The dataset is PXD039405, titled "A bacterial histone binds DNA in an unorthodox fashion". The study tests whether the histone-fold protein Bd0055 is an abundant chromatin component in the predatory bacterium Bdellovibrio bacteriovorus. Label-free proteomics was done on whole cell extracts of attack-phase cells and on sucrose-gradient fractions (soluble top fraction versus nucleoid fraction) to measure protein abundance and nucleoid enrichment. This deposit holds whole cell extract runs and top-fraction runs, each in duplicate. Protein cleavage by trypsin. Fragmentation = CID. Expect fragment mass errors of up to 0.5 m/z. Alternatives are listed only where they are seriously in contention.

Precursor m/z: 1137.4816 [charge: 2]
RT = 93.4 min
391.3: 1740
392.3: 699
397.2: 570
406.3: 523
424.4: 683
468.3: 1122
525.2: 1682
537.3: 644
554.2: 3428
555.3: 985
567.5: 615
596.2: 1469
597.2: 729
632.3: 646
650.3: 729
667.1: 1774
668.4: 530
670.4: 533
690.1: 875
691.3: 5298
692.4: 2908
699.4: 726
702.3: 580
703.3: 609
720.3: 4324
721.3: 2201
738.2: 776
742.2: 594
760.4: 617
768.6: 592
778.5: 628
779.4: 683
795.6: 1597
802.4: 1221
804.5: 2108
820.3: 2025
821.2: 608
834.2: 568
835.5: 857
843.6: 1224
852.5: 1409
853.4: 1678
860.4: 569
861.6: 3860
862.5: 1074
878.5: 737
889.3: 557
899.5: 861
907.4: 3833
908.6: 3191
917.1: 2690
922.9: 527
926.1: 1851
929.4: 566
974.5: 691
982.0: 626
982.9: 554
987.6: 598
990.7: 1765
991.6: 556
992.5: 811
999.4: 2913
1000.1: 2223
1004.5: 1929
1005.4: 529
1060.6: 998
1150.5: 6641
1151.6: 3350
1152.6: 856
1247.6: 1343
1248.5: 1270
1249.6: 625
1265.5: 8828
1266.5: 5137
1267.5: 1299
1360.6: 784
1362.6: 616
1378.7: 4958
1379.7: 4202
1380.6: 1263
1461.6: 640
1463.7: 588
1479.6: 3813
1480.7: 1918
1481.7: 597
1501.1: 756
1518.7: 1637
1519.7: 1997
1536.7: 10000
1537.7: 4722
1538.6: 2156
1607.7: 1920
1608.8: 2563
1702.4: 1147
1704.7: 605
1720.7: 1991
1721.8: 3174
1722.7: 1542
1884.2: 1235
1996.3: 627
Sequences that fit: {"EFFENAGTLDENSEHYESR": 0.99}
Formula: C97H136N26O38
Calculated monoisotopic mass: 2272.9509 Da
Error: -1.0 ppm
Explained intensity: 69%
Bonds covered: 14 of 18
Protein match: Uncharacterized protein (B9G79_14230, A0A1Z3NB03)
Location: 30-48
Protein's organism: Bdellovibrio bacteriovorus
Order not fixed by the main ion series: E1-F2, E11-N12, E17-R19
Peaks accounted for: 1536.7 (y13); 1265.5 (y10); 1150.5 (y9); 691.3 (y5); 1266.5 (y10 isotope); 1378.7 (y11); 1537.7 (y13 isotope); 720.3 (b6-H2O); 1379.7 (y11 isotope); 861.6 (y15++); 907.4 (y7); 1479.6 (y12); 554.2 (y4); 1151.6 (y9 isotope); 1721.8 (y15); 999.4 (y17++); 692.4 (y5 isotope); 917.1 (y16-H2O++); 804.5 (y14++); 820.3 (y6); 1519.7 (y13-NH3); 1720.7 (b15); 1004.5 (y8-NH3); 1607.7 (y14); 1480.7 (y12 isotope); 926.1 (y16++); 391.3 (y3); 525.2 (a4); 1518.7 (y13-H2O); 1722.7 (y15 isotope); 1247.6 (y10-H2O); 802.4 (y6-H2O); 555.3 (y4 isotope); 690.1 (y11++); 992.5 (b9-NH3); 1360.6 (y11-H2O); 738.2 (b6); 878.5 (b8-H2O); 650.3 (b5-NH3); 424.4 (b3); 537.3 (y4-NH3); 1461.6 (y12-H2O); 821.2 (y6 isotope); 1704.7 (y15-NH3); 889.3 (y7-H2O); 1005.4 (y8-NH3 isotope); 406.3 (b3-H2O)